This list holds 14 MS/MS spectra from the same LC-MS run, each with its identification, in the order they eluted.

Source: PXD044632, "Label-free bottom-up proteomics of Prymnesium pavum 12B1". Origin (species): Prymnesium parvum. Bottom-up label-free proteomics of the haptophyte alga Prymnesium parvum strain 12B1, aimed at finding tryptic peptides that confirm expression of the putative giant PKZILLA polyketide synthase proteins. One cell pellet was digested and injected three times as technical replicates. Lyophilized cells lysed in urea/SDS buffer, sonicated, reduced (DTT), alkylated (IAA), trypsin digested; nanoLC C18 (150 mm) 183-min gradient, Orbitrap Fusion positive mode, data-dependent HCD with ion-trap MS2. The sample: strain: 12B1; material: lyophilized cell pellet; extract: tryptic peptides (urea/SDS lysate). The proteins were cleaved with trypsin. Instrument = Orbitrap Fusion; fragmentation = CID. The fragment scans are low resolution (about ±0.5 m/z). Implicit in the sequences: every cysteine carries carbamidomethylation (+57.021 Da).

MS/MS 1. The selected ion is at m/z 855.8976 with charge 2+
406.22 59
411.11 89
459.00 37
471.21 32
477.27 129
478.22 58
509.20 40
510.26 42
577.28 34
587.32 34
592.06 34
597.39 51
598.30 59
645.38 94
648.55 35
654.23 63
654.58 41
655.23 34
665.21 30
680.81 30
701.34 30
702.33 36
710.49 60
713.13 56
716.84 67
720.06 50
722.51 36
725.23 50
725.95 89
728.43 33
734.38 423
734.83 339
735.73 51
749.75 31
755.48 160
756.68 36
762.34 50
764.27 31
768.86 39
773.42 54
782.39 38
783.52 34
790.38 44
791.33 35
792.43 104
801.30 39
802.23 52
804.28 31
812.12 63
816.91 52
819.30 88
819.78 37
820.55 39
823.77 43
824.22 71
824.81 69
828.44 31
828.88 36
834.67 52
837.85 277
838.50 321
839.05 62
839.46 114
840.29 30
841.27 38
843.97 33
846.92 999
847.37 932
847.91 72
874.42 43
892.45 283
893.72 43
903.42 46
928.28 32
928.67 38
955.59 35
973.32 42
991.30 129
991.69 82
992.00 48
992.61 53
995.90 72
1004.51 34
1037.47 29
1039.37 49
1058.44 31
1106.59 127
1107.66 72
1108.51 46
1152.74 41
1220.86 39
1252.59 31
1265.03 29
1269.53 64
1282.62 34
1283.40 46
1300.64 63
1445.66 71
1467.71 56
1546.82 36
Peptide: ENPTYDVHTGSVYTK
Probability correct: 99%
PTMs: none
Monoisotopic mass: 1709.7897 Da
Share of listed intensity explained: 37%
Observed mass: 1709.781 Da
Order not fixed by the main ion series: E1-N2, P3-T4, Y13-K15
Fragment ions: 411.11: y3; 510.26: y4; 577.28: a5; 587.32: b5-H2O; 597.39: y5; 654.23: y6; 702.33: b6-H2O; 734.38: y13²⁺; 755.48: y7; 801.30: b7-H2O; 802.23: b7-NH3; 819.30: b7; 846.92: precursor-H2O²⁺; 874.42: y8-H2O; 892.45: y8; 991.30: y9; 1039.37: b9-H2O; 1106.59: y10; 1107.66: y10 M+1; 1252.59: y11-NH3; 1269.53: y11; 1282.62: b12-H2O; 1300.64: b12; 1445.66: b13-H2O; 1467.71: y13

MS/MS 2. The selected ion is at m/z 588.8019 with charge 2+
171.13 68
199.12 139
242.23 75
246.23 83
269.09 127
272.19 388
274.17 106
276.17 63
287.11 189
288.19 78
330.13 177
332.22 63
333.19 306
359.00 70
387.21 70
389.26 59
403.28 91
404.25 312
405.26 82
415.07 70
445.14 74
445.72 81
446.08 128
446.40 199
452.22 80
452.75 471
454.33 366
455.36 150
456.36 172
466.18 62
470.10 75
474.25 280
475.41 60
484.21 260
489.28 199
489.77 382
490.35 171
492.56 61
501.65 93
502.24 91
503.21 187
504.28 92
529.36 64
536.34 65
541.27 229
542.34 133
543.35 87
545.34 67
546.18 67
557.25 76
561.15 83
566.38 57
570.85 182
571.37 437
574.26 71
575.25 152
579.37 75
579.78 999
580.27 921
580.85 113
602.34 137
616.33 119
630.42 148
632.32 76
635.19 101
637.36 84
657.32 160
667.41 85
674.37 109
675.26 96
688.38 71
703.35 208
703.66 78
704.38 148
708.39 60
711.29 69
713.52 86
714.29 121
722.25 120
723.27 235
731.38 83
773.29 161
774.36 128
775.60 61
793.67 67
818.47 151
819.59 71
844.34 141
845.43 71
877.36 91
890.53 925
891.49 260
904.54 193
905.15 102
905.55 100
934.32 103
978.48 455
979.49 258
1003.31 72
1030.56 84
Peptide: AMEAATGVGTIR
Probability correct: 99%
PTMs: none
Monoisotopic mass: 1175.5969 Da
Share of listed intensity explained: 17%
Observed mass: 1175.589 Da
Order not fixed by the main ion series: A1-E3, T10-R12
Fragment ions: 332.22: b3; 389.26: y3; 403.28: b4; 446.40: y4; 456.36: b5-H2O; 474.25: b5; 475.41: b5 M+1; 545.34: y5; 557.25: b6-H2O; 575.25: b6; 579.78: precursor-H2O²⁺; 602.34: y6; 632.32: b7; 703.35: y7; 731.38: b8

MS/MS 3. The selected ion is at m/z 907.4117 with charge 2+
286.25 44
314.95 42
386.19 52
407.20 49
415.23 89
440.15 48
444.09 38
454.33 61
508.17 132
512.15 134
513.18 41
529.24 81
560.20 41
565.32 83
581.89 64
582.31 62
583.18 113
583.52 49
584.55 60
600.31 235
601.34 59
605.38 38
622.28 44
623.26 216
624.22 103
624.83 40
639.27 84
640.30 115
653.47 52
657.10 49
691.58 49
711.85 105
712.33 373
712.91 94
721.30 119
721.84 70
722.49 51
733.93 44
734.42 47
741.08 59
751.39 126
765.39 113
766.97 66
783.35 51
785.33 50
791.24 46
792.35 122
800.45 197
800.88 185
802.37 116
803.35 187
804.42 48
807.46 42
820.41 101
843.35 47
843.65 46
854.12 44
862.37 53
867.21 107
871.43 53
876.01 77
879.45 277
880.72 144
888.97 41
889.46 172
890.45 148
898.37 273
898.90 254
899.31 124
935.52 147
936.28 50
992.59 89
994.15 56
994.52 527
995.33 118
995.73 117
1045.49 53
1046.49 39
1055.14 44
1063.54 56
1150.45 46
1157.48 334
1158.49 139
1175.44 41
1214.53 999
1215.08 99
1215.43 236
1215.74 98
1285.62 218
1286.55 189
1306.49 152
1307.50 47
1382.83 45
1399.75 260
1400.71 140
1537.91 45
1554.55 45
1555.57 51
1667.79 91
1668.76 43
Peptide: TLAENAGYDQQDTM[Oxidation]IK
Probability correct: 99%
PTMs: oxidation on M14
Monoisotopic mass: 1812.8200 Da
Share of listed intensity explained: 59%
Observed mass: 1812.809 Da
Order not fixed by the main ion series: T1-L2
Fragment ions: 286.25: b3; 407.20: y3; 415.23: b4; 508.17: y4; 512.15: b5-NH3; 513.18: b5-NH3 M+1; 529.24: b5; 582.31: b6-H2O; 583.18: b6-NH3; 600.31: b6; 601.34: b6 M+1; 605.38: y5-H2O; 623.26: y5; 624.22: y5 M+1; 639.27: b7-H2O; 640.30: b7-NH3; 734.42: y6-NH3; 751.39: y6; 800.45: y14²⁺; 802.37: b8-H2O; 803.35: b8-NH3; 804.42: b8-NH3 M+1; 820.41: b8; 862.37: y7-NH3; 879.45: y7; 898.37: precursor-H2O²⁺; 935.52: b9; 994.52: y8; 995.33: y8 M+1; 1045.49: b10-H2O; 1063.54: b10; 1157.48: y9; 1158.49: y9 M+1; 1214.53: y10; 1285.62: y11; 1286.55: y11 M+1; 1306.49: b12; 1307.50: b12 M+1; 1399.75: y12; 1400.71: y12 M+1; 1554.55: b14; 1555.57: b14 M+1; 1667.79: b15; 1668.76: b15 M+1

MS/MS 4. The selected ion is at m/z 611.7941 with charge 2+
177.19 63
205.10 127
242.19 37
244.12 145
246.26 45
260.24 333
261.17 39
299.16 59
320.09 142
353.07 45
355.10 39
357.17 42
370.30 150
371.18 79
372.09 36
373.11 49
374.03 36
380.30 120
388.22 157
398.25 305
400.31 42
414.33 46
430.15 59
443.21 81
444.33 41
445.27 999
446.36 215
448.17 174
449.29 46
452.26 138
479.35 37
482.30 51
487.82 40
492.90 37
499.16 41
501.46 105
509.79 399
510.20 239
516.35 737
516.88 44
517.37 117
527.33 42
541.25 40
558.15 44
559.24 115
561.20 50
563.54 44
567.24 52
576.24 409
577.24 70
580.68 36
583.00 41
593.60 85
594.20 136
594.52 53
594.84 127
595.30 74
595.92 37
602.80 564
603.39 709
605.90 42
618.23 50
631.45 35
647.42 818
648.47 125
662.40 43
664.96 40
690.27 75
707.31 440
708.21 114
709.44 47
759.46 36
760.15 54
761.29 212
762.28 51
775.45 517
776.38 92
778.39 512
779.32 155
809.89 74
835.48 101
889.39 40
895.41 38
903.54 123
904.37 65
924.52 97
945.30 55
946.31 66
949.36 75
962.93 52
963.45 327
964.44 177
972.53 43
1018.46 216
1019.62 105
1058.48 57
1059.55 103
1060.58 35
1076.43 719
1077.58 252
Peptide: GFDQQMAGQIK
Probability correct: 99%
PTMs: none
Monoisotopic mass: 1221.5812 Da
Share of listed intensity explained: 71%
Observed mass: 1221.574 Da
Order not fixed by the main ion series: G1-F2
Fragment ions: 177.19: a2; 205.10: b2; 242.19: y2-H2O; 260.24: y2; 320.09: b3; 370.30: y3-H2O; 388.22: y3 or y7²⁺; 430.15: b4-H2O; 445.27: y4; 446.36: y4 M+1; 448.17: b4; 449.29: b4 M+1; 452.26: y8²⁺; 509.79: y9²⁺; 516.35: y5; 558.15: b5-H2O; 559.24: b5-NH3; 576.24: b5; 577.24: b5 M+1; 602.80: precursor-H2O²⁺; 647.42: y6; 648.47: y6 M+1; 690.27: b6-NH3; 707.31: b6; 708.21: b6 M+1; 761.29: b7-NH3; 762.28: b7-NH3 M+1; 775.45: y7; 776.38: y7 M+1; 778.39: b7; 779.32: b7 M+1; 835.48: b8; 903.54: y8; 904.37: y8 M+1; 946.31: b9-NH3; 963.45: b9; 964.44: b9 M+1; 1018.46: y9; 1019.62: y9 M+1; 1058.48: b10-H2O; 1059.55: b10-NH3; 1060.58: b10-NH3 M+1; 1076.43: b10; 1077.58: b10 M+1

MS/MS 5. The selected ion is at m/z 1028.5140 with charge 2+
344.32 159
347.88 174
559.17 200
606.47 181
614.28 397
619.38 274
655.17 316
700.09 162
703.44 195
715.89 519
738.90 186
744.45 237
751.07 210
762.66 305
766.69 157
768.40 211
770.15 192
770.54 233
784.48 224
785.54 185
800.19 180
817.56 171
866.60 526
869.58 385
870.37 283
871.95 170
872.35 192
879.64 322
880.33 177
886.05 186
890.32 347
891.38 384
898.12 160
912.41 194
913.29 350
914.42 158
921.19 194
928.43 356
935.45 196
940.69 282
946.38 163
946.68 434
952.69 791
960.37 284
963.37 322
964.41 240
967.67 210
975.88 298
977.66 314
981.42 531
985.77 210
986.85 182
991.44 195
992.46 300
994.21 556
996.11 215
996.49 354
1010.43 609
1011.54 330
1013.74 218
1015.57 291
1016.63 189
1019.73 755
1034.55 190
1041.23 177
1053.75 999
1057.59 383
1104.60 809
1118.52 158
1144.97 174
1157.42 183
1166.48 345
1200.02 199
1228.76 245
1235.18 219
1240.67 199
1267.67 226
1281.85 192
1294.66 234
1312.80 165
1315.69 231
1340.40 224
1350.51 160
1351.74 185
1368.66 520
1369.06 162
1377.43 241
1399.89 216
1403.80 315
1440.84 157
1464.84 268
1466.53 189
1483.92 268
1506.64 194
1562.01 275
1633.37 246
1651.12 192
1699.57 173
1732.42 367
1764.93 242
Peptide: DLKESDSDLTHANAVATIR
Probability correct: 99%
PTMs: none
Monoisotopic mass: 2055.0233 Da
Share of listed intensity explained: 22%
Observed mass: 2055.013 Da
Order not fixed by the main ion series: D1-S5, H11-A12, N13-A14, V15-R19
Fragment ions: 559.17: y5; 744.45: y7; 872.35: b8-H2O; 890.32: b8; 952.69: y9; 1019.73: precursor-H2O²⁺; 1053.75: y10; 1104.60: b10; 1166.48: y11; 1281.85: y12; 1294.66: b12-H2O; 1312.80: b12; 1351.74: y13-NH3; 1368.66: y13; 1483.92: y14

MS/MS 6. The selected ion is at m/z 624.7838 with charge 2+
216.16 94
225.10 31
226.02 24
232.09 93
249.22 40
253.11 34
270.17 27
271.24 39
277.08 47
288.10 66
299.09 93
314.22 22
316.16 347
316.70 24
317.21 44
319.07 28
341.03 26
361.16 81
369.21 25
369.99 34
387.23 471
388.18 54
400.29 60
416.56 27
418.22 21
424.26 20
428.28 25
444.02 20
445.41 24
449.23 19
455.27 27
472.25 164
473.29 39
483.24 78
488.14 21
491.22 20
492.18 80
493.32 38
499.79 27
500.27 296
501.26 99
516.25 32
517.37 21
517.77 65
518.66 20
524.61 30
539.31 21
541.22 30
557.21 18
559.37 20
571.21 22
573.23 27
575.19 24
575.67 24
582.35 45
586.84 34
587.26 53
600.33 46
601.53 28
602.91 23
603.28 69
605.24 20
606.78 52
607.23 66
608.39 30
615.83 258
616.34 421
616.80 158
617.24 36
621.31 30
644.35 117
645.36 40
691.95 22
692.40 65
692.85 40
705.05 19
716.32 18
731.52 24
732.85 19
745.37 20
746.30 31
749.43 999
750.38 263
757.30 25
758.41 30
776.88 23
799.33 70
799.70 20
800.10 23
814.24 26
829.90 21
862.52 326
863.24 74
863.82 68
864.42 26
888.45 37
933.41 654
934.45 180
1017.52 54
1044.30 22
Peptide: WEAIGAEMEGR
Probability correct: 99%
PTMs: none
Monoisotopic mass: 1247.5605 Da
Share of listed intensity explained: 61%
Observed mass: 1247.553 Da
Order not fixed by the main ion series: W1-E2, G10-R11
Fragment ions: 232.09: y2; 288.10: a2; 299.09: b2-NH3; 316.16: b2; 361.16: y3; 369.21: b3-H2O; 387.23: b3; 388.18: b3 M+1; 472.25: a4; 492.18: y4; 500.27: b4; 501.26: b4 M+1; 539.31: b5-H2O; 557.21: b5; 603.28: y5-H2O; 615.83: precursor-H2O²⁺; 621.31: y5; 692.40: y6; 749.43: y7; 750.38: y7 M+1; 757.30: b7; 862.52: y8; 888.45: b8; 933.41: y9; 934.45: y9 M+1; 1017.52: b9

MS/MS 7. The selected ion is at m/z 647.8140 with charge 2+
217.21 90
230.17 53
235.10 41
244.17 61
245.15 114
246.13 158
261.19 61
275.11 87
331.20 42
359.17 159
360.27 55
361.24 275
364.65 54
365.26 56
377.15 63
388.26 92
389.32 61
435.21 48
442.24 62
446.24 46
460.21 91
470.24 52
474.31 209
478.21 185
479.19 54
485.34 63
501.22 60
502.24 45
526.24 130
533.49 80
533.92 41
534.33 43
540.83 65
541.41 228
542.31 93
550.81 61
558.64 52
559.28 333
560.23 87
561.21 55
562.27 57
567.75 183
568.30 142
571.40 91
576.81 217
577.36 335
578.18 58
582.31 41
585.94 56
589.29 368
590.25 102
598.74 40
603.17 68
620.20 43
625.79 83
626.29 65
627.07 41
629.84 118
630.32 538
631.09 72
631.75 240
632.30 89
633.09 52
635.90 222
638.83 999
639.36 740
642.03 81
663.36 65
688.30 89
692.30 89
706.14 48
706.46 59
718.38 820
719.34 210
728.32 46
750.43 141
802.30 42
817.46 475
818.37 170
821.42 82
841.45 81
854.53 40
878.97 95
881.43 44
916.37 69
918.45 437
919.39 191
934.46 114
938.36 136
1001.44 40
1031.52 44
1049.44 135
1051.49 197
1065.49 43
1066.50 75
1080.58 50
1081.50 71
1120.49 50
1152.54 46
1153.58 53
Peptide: AASFTVEDIDAR
Probability correct: 99%
PTMs: none
Monoisotopic mass: 1293.6201 Da
Share of listed intensity explained: 53%
Observed mass: 1293.613 Da
Order not fixed by the main ion series: none
Fragment ions: 230.17: b3; 246.13: y2; 359.17: b4-H2O; 360.27: b4-H2O M+1; 361.24: y3; 377.15: b4; 460.21: b5-H2O; 474.31: y4; 478.21: b5; 479.19: b5 M+1; 533.49: y9²⁺; 559.28: b6-H2O; 560.23: b6-H2O M+1; 571.40: y5-H2O; 576.81: y10²⁺; 577.36: b6; 578.18: b6 M+1; 589.29: y5; 590.25: y5 M+1; 638.83: precursor-H2O²⁺; 688.30: b7-H2O; 706.46: b7; 718.38: y6; 719.34: y6 M+1; 817.46: y7; 818.37: y7 M+1; 821.42: b8; 916.37: b9-H2O; 918.45: y8; 919.39: y8 M+1; 934.46: b9; 1031.52: b10-H2O; 1049.44: b10; 1065.49: y9; 1120.49: b11; 1152.54: y10

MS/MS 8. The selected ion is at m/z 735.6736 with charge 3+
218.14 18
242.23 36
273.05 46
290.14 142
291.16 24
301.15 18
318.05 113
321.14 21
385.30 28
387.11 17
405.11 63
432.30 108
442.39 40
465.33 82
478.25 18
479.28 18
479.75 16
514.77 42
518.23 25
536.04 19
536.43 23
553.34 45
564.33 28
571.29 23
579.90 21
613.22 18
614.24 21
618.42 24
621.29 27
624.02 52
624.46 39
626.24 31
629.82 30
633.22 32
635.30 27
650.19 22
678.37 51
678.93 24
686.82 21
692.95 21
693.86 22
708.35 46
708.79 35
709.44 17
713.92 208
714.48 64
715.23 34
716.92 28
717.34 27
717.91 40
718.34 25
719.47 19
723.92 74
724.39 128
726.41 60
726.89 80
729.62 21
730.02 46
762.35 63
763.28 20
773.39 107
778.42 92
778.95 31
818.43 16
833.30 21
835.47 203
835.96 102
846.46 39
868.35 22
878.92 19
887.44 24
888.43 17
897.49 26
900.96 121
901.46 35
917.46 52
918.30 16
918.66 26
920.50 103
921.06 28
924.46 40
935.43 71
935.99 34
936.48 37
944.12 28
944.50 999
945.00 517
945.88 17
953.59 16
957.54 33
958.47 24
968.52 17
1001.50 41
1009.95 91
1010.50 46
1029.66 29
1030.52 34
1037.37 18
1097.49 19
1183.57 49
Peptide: WMSMNEANNVVRPEDVSAR
Probability correct: 99%
PTMs: none
Monoisotopic mass: 2204.0103 Da
Share of listed intensity explained: 43%
Observed mass: 2203.999 Da
Order not fixed by the main ion series: P13-D15, V16-R19
Fragment ions: 290.14: a2; 318.05: b2; 405.11: b3; 432.30: y4; 465.33: y8²⁺; 514.77: y9²⁺; 564.33: y10²⁺; 621.29: y11²⁺; 650.19: b5; 678.37: y12²⁺; 713.92: y13²⁺; 773.39: y7; 778.42: y14²⁺; 835.47: y15²⁺; 900.96: y16²⁺; 944.50: y17²⁺; 1009.95: y18²⁺

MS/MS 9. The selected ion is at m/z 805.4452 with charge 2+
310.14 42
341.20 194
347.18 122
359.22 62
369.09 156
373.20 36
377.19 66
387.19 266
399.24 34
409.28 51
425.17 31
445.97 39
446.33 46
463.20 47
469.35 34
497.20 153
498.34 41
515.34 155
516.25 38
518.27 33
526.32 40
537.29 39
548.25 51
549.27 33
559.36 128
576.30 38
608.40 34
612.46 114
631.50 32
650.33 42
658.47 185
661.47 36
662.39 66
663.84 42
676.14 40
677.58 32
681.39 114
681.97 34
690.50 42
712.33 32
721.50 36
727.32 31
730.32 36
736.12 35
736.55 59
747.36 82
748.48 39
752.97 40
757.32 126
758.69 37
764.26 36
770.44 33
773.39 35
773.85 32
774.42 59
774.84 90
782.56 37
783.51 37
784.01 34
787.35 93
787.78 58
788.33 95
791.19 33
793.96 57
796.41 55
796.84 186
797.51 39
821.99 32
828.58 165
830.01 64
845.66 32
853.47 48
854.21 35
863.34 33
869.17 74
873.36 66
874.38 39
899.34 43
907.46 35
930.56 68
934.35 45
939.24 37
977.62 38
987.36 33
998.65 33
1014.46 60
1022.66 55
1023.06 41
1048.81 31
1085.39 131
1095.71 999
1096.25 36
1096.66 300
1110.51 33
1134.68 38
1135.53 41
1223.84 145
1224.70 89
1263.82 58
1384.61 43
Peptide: ETGVQPGLAVVLVGDR
Probability correct: 99%
PTMs: none
Monoisotopic mass: 1608.8835 Da
Share of listed intensity explained: 41%
Observed mass: 1608.876 Da
Order not fixed by the main ion series: E1-V4, G7-L8, G14-R16
Fragment ions: 347.18: y3; 359.22: a4; 387.19: b4; 446.33: y4; 497.20: b5-H2O; 515.34: b5; 516.25: b5 M+1; 559.36: y5; 612.46: b6 or y12²⁺; 658.47: y6; 782.56: b8; 796.84: precursor-H2O²⁺; 828.58: y8; 853.47: b9; 998.65: y10; 1095.71: y11; 1223.84: y12; 1224.70: y12 M+1; 1263.82: b13

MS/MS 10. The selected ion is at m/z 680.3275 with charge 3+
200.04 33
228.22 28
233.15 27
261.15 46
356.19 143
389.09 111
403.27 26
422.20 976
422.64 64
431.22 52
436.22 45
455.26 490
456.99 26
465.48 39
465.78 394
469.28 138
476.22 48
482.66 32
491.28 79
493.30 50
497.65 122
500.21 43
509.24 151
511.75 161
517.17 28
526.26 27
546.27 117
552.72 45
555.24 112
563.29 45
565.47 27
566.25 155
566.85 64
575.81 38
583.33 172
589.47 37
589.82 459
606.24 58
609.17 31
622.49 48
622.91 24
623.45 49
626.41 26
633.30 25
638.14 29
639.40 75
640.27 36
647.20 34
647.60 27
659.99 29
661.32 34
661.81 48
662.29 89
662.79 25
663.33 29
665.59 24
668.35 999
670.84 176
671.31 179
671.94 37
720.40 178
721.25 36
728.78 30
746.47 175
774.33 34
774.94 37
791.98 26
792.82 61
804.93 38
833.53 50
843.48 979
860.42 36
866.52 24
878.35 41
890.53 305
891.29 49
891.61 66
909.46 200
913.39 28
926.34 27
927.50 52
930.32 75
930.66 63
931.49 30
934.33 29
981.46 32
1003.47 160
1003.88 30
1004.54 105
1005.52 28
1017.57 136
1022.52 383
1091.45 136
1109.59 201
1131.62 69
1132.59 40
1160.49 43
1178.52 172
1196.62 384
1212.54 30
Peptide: IGIFTM[Oxidation]DDISSPYQPGGPK
Probability correct: 99%
PTMs: oxidation on M6
Monoisotopic mass: 2037.9717 Da
Share of listed intensity explained: 52%
Observed mass: 2037.961 Da
Order not fixed by the main ion series: I1-F4, T5-D7, P15-K19
Fragment ions: 422.20: y8²⁺; 455.26: y5; 465.78: y9²⁺; 509.24: y10²⁺; 511.75: b9²⁺; 546.27: b10-H2O²⁺; 555.24: b10²⁺; 566.25: y11²⁺ or y6-NH3; 583.33: y6; 589.82: b11-H2O²⁺; 623.45: y12²⁺; 746.47: y7; 804.93: y15²⁺; 843.48: y8; 909.46: b8; 1017.57: y10; 1022.52: b9; 1109.59: b10; 1178.52: b11-H2O; 1196.62: b11

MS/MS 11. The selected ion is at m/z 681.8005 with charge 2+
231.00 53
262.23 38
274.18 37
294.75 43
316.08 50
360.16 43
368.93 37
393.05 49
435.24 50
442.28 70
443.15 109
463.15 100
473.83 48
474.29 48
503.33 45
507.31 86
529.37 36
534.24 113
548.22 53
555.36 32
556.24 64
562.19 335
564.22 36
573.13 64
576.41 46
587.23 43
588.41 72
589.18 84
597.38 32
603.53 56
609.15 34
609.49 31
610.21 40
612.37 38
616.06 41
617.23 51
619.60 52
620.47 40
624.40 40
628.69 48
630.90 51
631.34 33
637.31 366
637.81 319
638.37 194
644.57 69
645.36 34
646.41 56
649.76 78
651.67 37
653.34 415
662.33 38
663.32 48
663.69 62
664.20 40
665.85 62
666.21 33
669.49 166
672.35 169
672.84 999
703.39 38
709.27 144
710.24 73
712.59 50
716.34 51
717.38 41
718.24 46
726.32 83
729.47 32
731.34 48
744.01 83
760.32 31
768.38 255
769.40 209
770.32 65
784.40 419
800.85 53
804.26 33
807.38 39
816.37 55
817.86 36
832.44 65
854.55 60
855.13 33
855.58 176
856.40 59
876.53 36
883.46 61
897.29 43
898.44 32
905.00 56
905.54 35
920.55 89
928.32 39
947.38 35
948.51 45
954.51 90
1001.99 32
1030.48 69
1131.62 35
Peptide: QGM[Oxidation]FVM[Oxidation]PFMSR
Probability correct: 85%
Also possible: QGM[Oxidation]FVMPFM[Oxidation]SR [15%]
Localization is not certain.
PTMs: oxidation on M3 and oxidation on M6
Monoisotopic mass: 1361.5930 Da
Share of listed intensity explained: 33%
Observed mass: 1361.586 Da
Order not fixed by the main ion series: Q1-G2, P7-M9, S10-R11
Fragment ions (best match): 262.23: y2; 316.08: b3-NH3; 463.15: b4-NH3; 562.19: b5-NH3; 589.18: y9²⁺; 637.31: y5; 672.84: precursor-H2O²⁺; 709.27: b6-NH3; 710.24: b6-NH3 M+1; 726.32: b6; 784.40: y6; 883.46: y7; 1030.48: y8

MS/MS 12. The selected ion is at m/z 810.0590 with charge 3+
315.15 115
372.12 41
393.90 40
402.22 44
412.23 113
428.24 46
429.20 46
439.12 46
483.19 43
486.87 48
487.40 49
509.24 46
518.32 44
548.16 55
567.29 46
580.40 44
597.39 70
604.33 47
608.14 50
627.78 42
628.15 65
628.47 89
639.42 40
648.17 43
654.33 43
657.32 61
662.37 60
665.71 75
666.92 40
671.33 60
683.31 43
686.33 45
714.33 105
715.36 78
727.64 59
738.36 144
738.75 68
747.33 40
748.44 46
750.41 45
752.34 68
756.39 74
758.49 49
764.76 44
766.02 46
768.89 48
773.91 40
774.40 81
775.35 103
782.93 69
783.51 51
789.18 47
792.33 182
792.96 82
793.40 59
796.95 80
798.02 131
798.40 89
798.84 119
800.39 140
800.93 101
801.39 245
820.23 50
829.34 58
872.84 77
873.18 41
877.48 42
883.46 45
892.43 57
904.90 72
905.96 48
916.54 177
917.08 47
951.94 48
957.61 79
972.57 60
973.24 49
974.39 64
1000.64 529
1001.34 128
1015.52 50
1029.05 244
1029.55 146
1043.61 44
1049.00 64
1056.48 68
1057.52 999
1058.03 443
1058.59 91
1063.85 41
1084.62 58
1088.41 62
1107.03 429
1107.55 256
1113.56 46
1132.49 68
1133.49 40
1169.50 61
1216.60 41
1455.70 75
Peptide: TNVGGPASSFGIWHELM[Oxidation]PEVQR
Probability correct: 98%
PTMs: oxidation on M17
Monoisotopic mass: 2427.1641 Da
Share of listed intensity explained: 35%
Observed mass: 2427.155 Da
Order not fixed by the main ion series: T1-N2, S8-I12, W13-L16, P18-E19, V20-R22
Fragment ions: 315.15: b3; 372.12: b4; 402.22: y3; 412.23: b5-NH3; 429.20: b5; 597.39: b7; 628.47: y5; 738.36: y20³⁺; 775.35: y6; 916.54: y15²⁺; 951.94: y16²⁺; 1000.64: y17²⁺; 1029.05: y18²⁺; 1057.52: y19²⁺; 1088.41: b12; 1107.03: y20²⁺

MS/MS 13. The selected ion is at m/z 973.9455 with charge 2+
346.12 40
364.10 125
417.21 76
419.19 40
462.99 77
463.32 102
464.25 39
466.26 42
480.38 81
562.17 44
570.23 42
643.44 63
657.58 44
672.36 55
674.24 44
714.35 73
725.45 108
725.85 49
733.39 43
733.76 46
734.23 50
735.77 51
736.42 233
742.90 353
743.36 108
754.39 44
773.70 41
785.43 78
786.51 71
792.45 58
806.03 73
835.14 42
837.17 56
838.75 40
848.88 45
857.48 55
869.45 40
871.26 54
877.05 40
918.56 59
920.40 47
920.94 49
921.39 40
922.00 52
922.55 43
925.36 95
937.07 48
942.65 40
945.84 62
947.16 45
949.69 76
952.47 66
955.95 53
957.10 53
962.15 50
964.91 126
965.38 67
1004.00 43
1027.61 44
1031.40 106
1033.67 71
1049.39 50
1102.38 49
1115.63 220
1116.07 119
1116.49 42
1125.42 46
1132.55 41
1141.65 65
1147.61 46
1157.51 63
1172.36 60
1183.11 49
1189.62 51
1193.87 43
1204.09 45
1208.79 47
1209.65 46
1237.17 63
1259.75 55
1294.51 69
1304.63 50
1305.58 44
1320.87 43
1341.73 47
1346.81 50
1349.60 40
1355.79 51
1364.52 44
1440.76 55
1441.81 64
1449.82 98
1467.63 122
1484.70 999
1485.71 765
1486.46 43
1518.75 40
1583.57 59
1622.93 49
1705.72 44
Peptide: EAYVPMDDGALAAYYAAR
Probability correct: 99%
PTMs: none
Monoisotopic mass: 1945.8880 Da
Share of listed intensity explained: 41%
Observed mass: 1945.876 Da
Order not fixed by the main ion series: E1-Y3, P5-D7, G9-A10, Y15-R18
Fragment ions: 346.12: b3-H2O; 364.10: b3; 463.32: b4 or y4-NH3; 480.38: y4; 643.44: y5; 714.35: y6; 742.90: y14²⁺; 785.43: y7; 921.39: b8; 952.47: y9-NH3; 964.91: precursor-H2O²⁺; 1031.40: b10-H2O; 1049.39: b10; 1141.65: y11; 1304.63: b13; 1305.58: b13 M+1; 1467.63: b14; 1484.70: y14; 1485.71: y14 M+1

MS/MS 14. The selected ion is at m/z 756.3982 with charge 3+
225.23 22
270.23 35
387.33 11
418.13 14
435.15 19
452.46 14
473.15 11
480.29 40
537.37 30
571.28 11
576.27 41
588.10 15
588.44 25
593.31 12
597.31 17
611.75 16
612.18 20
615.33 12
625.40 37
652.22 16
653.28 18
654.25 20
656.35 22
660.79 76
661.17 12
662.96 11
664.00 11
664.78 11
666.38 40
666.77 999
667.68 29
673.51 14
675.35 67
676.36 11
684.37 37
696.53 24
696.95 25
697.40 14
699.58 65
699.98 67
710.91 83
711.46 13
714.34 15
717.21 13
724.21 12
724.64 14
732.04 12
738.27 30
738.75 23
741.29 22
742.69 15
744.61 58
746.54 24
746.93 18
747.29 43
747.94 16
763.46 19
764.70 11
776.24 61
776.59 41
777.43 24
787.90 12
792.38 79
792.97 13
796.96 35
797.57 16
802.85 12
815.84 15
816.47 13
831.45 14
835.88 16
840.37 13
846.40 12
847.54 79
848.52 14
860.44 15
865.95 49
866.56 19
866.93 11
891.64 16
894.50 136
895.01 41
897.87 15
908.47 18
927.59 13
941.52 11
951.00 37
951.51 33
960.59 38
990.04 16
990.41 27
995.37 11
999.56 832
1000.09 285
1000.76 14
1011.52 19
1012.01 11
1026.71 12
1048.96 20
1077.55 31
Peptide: LGVPLGFGGPHAGFLATSDNLAR
Probability correct: 99%
PTMs: none
Monoisotopic mass: 2266.1859 Da
Share of listed intensity explained: 61%
Observed mass: 2266.173 Da
Order not fixed by the main ion series: G9-F14, D19-R23
Fragment ions: 270.23: b3; 480.29: b5; 537.37: b6; 588.44: y5; 666.38: b7-H2O; 666.77: y20³⁺; 675.35: y6; 676.36: y6 M+1; 684.37: b7; 710.91: b15²⁺; 741.29: b8; 746.54: b16²⁺; 776.24: y7; 792.38: y16²⁺; 796.96: b17²⁺; 847.54: y8; 848.52: y8 M+1; 865.95: y17²⁺; 894.50: y18²⁺; 951.00: y19²⁺; 960.59: y9; 999.56: y20²⁺; 1048.96: y21²⁺; 1077.55: y22²⁺